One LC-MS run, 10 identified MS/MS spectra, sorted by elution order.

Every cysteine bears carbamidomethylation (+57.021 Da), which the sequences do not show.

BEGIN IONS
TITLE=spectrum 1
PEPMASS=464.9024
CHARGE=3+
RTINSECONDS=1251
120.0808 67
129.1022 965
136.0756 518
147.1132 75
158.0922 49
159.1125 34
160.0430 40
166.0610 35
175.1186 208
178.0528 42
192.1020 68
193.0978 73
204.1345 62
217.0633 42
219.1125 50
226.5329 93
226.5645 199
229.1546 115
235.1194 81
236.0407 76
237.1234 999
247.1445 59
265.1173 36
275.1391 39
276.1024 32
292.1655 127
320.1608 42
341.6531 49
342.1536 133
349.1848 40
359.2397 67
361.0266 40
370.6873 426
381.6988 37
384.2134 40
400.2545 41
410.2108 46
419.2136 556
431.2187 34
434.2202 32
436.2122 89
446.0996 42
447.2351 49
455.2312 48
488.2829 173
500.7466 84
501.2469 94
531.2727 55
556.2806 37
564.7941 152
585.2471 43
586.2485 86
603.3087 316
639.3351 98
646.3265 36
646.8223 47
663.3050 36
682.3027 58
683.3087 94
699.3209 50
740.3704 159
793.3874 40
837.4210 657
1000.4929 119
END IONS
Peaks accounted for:
- imm Y, 136.08
- y1-NH3, 158.09
- y1, 175.12
- internal PH, 235.12
- a2, 237.12
- b2, 265.12
- internal YK, 292.17
- y3, 359.24
- y6 2+, 370.69
- y7-H2O 2+, 410.21
- y7 2+, 419.21
- y10 3+, 431.22
- internal YKY, 455.23
- y4, 488.28
- y8 2+, 500.75
- y8 2+ iso1, 501.25
- b4, 556.28
- y9 2+, 564.79
- y5, 603.31
- y10 2+, 646.33
- y10 2+ iso1, 646.82
- internal PHDEAL, 663.31
- y6, 740.37
- y7, 837.42
- y8, 1000.49
Best hit: TYKYPHDEALR - 99%
Protein's organism: Fervidobacterium changbaicum

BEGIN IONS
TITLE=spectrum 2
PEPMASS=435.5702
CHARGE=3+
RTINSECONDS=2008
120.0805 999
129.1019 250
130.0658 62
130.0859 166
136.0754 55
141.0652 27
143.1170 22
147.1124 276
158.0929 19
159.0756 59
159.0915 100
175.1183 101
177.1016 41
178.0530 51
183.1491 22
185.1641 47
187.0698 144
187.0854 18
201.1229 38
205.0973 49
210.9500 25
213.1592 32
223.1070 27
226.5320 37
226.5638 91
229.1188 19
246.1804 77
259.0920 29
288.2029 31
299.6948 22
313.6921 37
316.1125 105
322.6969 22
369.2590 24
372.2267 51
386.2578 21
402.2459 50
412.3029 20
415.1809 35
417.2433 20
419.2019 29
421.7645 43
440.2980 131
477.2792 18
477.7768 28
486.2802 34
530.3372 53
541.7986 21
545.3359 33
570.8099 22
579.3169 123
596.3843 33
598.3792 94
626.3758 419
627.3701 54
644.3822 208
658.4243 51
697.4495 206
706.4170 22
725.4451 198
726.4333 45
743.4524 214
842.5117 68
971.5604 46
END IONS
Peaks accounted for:
- imm F, 120.08
- y1-NH3, 158.09
- internal GE-CO, 159.08
- y1, 175.12
- a2, 177.10
- internal GE, 187.07
- b2-H2O, 187.09
- internal EV-CO, 201.12
- b2, 205.10
- internal EV, 229.12
- internal EE, 259.09
- y2, 288.20
- internal GEE, 316.11
- y5 2+, 322.70
- y6 2+, 372.23
- y3, 402.25
- internal GEEV, 415.18
- y7 2+, 421.76
- y8-H2O 2+, 477.28
- y8-NH3 2+, 477.78
- y8 2+, 486.28
- y4, 530.34
- y9-H2O 2+, 541.80
- y10-NH3 2+, 570.81
- y10 2+, 579.32
- y5, 644.38
- y6-NH3, 726.43
- y6, 743.45
- y7, 842.51
- y8, 971.56
Best hit: FGEEVVNKNIR - 99%
Protein's organism: Fervidobacterium changbaicum

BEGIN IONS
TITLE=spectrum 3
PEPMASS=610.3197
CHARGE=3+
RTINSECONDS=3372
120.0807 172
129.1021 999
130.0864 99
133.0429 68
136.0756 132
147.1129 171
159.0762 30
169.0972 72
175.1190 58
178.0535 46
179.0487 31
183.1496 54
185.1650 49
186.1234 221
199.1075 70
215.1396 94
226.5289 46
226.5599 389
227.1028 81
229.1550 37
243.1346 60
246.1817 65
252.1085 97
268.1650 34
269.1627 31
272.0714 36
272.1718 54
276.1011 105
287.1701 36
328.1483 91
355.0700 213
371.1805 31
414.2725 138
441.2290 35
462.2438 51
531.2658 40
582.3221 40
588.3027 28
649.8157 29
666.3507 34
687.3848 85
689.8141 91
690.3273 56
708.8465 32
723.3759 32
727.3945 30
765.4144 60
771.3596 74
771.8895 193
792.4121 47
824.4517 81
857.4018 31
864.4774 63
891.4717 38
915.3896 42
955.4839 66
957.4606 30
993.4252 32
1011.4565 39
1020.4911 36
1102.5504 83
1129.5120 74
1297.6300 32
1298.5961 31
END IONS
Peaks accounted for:
- imm F, 120.08
- y1-H2O, 129.10
- y1-NH3, 130.09
- imm C(cam), 133.04
- y1, 147.11
- b2, 159.08
- y2-NH3, 229.16
- y2, 246.18
- internal PAV, 268.17
- b3-H2O, 269.16
- b3, 287.17
- internal PET, 328.15
- y4, 414.27
- internal PETIF, 588.30
- y6, 687.38
- y12 2+, 723.38
- b7, 727.39
- y13 2+, 771.89
- y7, 824.45
- y8, 955.48
- y9, 1102.55
Best hit: TGKPETIFMHCLPAVK - 99%
Protein's organism: Fervidobacterium changbaicum

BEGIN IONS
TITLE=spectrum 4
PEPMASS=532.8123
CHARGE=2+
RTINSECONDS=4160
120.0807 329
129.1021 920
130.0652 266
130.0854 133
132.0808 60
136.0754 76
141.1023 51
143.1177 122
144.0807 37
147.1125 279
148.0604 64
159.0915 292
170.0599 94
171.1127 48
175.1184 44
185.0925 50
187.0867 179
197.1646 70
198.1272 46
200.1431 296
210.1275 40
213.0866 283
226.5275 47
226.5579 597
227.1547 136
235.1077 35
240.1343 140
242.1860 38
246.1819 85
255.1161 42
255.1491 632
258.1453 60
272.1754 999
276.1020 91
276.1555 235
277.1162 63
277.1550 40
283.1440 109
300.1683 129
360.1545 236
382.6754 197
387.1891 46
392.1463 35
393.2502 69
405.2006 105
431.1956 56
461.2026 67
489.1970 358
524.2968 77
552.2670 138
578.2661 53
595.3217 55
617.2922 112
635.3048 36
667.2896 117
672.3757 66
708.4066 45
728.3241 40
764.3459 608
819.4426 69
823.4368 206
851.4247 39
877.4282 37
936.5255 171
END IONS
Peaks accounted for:
- imm F, 120.08
- y1-H2O, 129.10
- y1-NH3, 130.09
- y1, 147.11
- b2, 242.19
- y2, 246.18
- y3, 393.25
- y4, 524.30
- y5, 595.32
- b6, 672.38
- y6, 708.41
- b7, 819.44
- y7, 823.44
- y8, 936.53
Best hit: KLDLAMFVK - 99%
Protein's organism: Fervidobacterium changbaicum

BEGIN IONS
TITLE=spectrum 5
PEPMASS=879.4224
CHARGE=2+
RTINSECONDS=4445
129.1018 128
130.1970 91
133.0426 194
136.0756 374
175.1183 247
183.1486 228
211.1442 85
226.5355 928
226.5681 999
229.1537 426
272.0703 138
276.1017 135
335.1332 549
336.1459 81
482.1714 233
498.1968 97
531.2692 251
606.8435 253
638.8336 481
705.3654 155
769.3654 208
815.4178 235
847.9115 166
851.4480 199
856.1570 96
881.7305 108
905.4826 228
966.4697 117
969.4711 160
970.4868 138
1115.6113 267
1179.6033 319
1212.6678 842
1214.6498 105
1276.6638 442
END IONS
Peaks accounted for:
- imm Y, 136.08
- y1, 175.12
- b3, 335.13
- b4, 482.17
- y12 2+, 638.83
- y7-CH4SO, 705.37
- y7, 769.37
- y9-CH4SO, 905.48
- y9, 969.47
- y11-CH4SO, 1115.61
- y11, 1179.60
- y12-CH4SO, 1212.67
- y12, 1276.66
Best hit: YGNM[+15.9949]PPISLGM[+15.9949]GFSVR - 90%
Protein's organism: Fervidobacterium changbaicum

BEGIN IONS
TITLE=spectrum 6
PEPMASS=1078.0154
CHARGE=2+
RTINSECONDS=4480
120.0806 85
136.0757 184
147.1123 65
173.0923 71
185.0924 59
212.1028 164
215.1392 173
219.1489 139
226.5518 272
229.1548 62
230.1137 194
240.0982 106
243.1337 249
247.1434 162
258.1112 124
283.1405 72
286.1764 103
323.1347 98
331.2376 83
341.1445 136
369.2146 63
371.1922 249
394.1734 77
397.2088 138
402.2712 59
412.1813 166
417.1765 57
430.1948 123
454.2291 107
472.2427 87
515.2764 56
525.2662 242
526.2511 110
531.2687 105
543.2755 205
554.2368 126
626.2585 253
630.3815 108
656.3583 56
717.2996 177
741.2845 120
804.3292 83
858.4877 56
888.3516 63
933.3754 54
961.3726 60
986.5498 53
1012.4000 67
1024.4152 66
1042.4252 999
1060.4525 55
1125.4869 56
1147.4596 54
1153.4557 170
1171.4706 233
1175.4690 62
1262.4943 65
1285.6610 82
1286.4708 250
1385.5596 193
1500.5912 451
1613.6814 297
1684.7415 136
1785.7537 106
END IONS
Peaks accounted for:
- imm F, 120.08
- imm Y, 136.08
- y1, 147.11
- a2, 219.15
- b2, 247.14
- y3, 331.24
- y4, 402.27
- y6, 630.38
- y8, 858.49
- y9, 986.55
- y12, 1285.66
Best hit: FVYTDDEGNQQEVDLAALK - 90%
Protein's organism: Fervidobacterium changbaicum

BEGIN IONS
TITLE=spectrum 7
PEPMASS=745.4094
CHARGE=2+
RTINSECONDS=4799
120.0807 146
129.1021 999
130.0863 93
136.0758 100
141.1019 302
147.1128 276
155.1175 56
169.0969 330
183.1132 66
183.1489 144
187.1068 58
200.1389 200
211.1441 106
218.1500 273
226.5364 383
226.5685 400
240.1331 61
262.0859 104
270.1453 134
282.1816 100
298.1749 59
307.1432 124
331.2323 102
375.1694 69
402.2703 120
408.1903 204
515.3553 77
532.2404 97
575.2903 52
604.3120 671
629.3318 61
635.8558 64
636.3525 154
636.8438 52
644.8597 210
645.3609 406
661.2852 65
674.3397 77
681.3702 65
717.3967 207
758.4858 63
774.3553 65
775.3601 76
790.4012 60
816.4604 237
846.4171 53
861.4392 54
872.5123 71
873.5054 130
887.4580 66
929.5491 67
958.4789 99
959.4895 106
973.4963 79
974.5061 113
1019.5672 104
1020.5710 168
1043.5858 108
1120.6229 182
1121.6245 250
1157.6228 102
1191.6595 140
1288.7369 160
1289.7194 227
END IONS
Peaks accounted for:
- y1-H2O, 129.10
- y1-NH3, 130.09
- y1, 147.11
- b2-H2O, 169.10
- b2, 187.11
- b3-H2O, 282.18
- internal PVT, 298.17
- y2, 307.14
- internal LM[+15.9949]N, 375.17
- y3, 408.19
- y5, 604.31
- y6, 717.40
- y7, 816.46
- y8, 929.55
- y9, 1043.59
Best hit: VSLM[+15.9949]NLVIPVTCK - 99%
Protein's organism: Fervidobacterium changbaicum

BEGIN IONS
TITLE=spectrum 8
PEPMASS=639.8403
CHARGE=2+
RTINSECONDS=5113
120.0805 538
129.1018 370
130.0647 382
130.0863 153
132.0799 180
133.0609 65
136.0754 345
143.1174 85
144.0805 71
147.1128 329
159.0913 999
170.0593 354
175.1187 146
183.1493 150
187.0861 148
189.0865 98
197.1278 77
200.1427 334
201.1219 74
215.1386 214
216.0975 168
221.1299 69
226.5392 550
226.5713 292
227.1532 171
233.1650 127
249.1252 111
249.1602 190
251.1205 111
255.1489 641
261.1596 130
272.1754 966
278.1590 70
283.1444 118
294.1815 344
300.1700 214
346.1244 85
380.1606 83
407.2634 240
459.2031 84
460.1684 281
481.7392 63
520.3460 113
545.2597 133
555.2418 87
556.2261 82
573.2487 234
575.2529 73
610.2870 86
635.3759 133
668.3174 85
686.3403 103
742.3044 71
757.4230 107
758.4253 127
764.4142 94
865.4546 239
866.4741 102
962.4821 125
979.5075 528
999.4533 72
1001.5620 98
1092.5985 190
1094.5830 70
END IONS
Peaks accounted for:
- imm F, 120.08
- y1-H2O, 129.10
- y1-NH3, 130.09
- y1, 147.11
- imm W, 159.09
- internal NT, 216.10
- internal IF-CO, 233.17
- internal IF, 261.16
- a2, 272.18
- y2, 294.18
- b2, 300.17
- internal TED, 346.12
- y3, 407.26
- internal NTED, 460.17
- y8-NH3 2+, 481.74
- y4, 520.35
- y5, 635.38
- b6-NH3, 742.30
- y6, 764.41
- y7, 865.45
- y8-NH3, 962.48
- y8, 979.51
- y9, 1092.60
Best hit: WLNTEDIIFK - 99%
Protein's organism: Fervidobacterium changbaicum

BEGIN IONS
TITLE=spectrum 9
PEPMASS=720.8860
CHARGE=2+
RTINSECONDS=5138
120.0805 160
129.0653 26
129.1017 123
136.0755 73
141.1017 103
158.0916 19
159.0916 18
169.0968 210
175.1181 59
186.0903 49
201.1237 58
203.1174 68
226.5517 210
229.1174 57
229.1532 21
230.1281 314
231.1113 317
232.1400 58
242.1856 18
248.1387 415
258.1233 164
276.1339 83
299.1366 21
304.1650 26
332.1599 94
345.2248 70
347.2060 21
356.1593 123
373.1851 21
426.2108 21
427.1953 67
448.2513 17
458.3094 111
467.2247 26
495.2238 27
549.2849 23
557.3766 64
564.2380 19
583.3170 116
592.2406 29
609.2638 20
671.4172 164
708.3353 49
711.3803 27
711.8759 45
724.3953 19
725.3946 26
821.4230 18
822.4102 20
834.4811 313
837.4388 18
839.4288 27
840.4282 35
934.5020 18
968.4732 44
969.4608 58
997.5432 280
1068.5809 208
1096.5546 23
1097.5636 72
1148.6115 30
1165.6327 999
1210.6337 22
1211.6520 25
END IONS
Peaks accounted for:
- imm F, 120.08
- imm Y, 136.08
- internal PA-CO, 141.10
- y1-NH3, 158.09
- internal PA, 169.10
- y1, 175.12
- y2, 232.14
- a2, 248.14
- b2-H2O, 258.12
- b2, 276.13
- internal PAY, 332.16
- y3, 345.22
- b3-NH3, 356.16
- b3, 373.19
- b4-H2O, 426.21
- b4-NH3, 427.20
- y4, 458.31
- internal PAYY, 495.22
- y5, 557.38
- y10 2+, 583.32
- internal PAYYN, 609.26
- y6, 671.42
- internal PAYYNV, 708.34
- precursor-H2O 2+, 711.88
- y7, 834.48
- y8, 997.54
- y9, 1068.58
- b9, 1096.55
- y10-NH3, 1148.61
- y10, 1165.63
Best hit: QFPAYYNVILGR - 99%
Protein's organism: Fervidobacterium changbaicum

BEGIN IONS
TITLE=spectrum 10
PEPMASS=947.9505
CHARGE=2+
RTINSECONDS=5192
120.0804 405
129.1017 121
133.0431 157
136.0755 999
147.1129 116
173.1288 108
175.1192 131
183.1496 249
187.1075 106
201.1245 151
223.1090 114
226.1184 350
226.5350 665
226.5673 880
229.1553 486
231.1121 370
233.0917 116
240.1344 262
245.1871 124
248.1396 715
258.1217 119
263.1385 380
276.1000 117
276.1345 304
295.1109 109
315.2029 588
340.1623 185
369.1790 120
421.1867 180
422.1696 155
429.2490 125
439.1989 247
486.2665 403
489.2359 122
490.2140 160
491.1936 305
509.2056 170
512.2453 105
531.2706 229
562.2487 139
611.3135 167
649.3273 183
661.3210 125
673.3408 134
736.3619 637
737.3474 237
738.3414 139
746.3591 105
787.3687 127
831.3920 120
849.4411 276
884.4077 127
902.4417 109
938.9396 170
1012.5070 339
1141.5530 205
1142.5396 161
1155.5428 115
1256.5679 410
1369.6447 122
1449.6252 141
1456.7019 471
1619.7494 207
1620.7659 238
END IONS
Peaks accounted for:
- imm F, 120.08
- y1-H2O, 129.10
- imm Y, 136.08
- y1, 147.11
- y2-NH3, 201.12
- a2, 248.14
- b2-H2O, 258.12
- b2, 276.13
- y3, 315.20
- internal GNPA, 340.16
- b3-H2O, 421.19
- b3-NH3, 422.17
- y4, 429.25
- b3, 439.20
- y5, 486.27
- b4-NH3, 509.21
- y6, 649.33
- y7, 736.36
- y8, 849.44
- precursor-H2O 2+, 938.94
- y9, 1012.51
- y10, 1141.55
- y11, 1256.57
- y12, 1369.64
- b12-NH3, 1449.63
- y13, 1456.70
- y14, 1619.75
- y14 iso1, 1620.77
Best hit: QFYSLDEYLSYGNPAK - 99%
Protein's organism: Fervidobacterium changbaicum

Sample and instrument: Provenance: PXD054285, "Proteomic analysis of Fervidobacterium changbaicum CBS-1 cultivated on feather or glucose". In terms of species, the sample is from Fervidobacterium changbaicum. Recorded for this sample: strain: CBS-1; genome: CP026721. The peptides come from proteins digested with trypsin. For these measurements the instrument was Orbitrap Exploris 480.